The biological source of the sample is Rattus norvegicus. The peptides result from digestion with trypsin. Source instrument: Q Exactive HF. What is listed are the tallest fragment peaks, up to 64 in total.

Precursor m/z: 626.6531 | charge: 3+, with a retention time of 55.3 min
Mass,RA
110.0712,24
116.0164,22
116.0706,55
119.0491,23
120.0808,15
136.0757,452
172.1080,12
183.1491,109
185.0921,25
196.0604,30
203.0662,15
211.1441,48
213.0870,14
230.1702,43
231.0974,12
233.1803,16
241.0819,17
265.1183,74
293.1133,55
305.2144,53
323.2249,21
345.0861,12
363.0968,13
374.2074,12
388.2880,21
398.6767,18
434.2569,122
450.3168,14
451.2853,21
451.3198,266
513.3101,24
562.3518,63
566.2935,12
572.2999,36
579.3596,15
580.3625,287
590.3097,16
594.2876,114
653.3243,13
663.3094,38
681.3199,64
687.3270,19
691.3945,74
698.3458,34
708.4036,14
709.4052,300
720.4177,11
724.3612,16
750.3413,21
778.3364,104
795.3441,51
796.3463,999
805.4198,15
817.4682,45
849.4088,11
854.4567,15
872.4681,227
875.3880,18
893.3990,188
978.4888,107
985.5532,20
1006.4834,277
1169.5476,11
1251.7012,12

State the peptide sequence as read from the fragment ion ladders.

The precursor has m/z 626.6531 and charge 3+, which gives a neutral mass of 1876.937 Da.

y-ion ladder, read starting at the C-terminus, from H2O plus a proton (19.018):
y1 451.3198: +432.3020 = K(+304.21)
y2 580.3625: +129.0427 = E
y3 709.4052: +129.0427 = E
y4 872.4681: +163.0629 = Y
y5 985.5532: +113.0851 = L/I
Last y ion to whole peptide (MH+): 892.39 = an unassigned stretch

Beginning at a proton (1.007), read the b ions from the N-terminus:
b1 434.2569: +433.2496 = E with the terminal +304.21
b2 594.2876: +160.0307 = C(+57.02)
b3 681.3199: +87.0323 = S
b4 796.3463: +115.0264 = D
b5 893.3990: +97.0527 = P
b6 1006.4834: +113.0844 = L/I
b7 1169.5476: +163.0642 = Y
Last b ion to whole peptide (MH+, less water): 690.39 = an unassigned stretch

Match: (tmtpro)-EC(cam)SDPLYEEK(tmtpro), calculated mass 1876.937 Da. The ladders do not distinguish L from I.

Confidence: 99%
Explained peaks:
136.0757: immonium Y
183.1491: PL-CO internal
185.0921: DP-CO internal
203.0662: SD internal
211.1441: PL internal
213.0870: DP internal
265.1183: YE-CO internal
293.1133: YE internal
305.2144: intact tag
345.0861: C(cam)SD-H2O internal
363.0968: C(cam)SD internal
374.2074: PLY internal
434.2569: b1
451.3198: y1
562.3518: y2-H2O
566.2935: a2
580.3625: y2
590.3097: y7-H2O++
594.2876: b2
653.3243: a3
663.3094: b3-H2O
681.3199: b3
691.3945: y3-H2O
709.4052: y3
778.3364: b4-H2O
796.3463: b4
854.4567: y4-H2O
872.4681: y4
875.3880: b5-H2O
893.3990: b5
978.4888: a6
985.5532: y5
1006.4834: b6
1169.5476: b7